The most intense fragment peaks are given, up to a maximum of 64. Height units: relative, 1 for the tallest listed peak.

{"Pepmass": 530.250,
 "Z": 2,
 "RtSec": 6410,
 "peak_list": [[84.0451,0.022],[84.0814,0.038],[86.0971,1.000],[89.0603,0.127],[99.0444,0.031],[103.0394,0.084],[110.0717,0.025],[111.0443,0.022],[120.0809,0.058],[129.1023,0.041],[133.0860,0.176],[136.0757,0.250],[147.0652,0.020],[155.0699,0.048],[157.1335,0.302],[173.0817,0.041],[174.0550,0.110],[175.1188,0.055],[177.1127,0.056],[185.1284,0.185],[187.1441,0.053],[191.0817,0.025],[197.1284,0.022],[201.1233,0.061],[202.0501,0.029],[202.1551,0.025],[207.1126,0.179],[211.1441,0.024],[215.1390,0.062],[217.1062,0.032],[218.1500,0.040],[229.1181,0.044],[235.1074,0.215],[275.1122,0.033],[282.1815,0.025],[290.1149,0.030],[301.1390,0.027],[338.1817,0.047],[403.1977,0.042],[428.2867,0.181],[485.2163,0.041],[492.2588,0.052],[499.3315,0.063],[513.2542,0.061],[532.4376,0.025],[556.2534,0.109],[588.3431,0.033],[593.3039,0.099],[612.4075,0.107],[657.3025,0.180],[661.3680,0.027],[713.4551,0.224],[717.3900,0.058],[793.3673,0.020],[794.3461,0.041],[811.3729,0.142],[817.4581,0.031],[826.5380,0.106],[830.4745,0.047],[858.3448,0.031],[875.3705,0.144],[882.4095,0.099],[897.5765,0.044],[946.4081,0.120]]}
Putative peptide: LAW(+31.99)TAM(+15.99)YR
ID confidence: probable
Molecular formula: C47H70N12O14S | Monoisotopic mass: 1058.4855 Da | Explained intensity: 51% | Bond coverage: 7 of 7 | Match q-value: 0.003 | Stretches of unproven order: none
Interpreted peaks: immonium L/I = 86.0971, immonium Y = 136.0757, a2 = 157.1335, y1 = 175.1188, b2 = 185.1284, int(AW(+31.99)) = 290.1149, y2 = 338.1817, b3 = 403.1977, y3 = 485.2163, y4-CH4SO = 492.2588, y4 = 556.2534, y5-CH4SO = 593.3039, y5 = 657.3025, y6-CH4SO = 811.3729, y6-NH3 = 858.3448, y6 = 875.3705, y7-CH4SO = 882.4095, y7 = 946.4081

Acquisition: Sample organism: Arabidopsis thaliana. Sample details: material: seedling nuclei; time: 10 days old; genotype: DEK3 T313A-GFP (phospho-null); treatment: GFP immunoprecipitation; extract: anti-GFP pull-down of cross-linked nuclear extract. Protease for the digest: trypsin. Mass spectrometer: Q Exactive. Fragmentation method: HCD.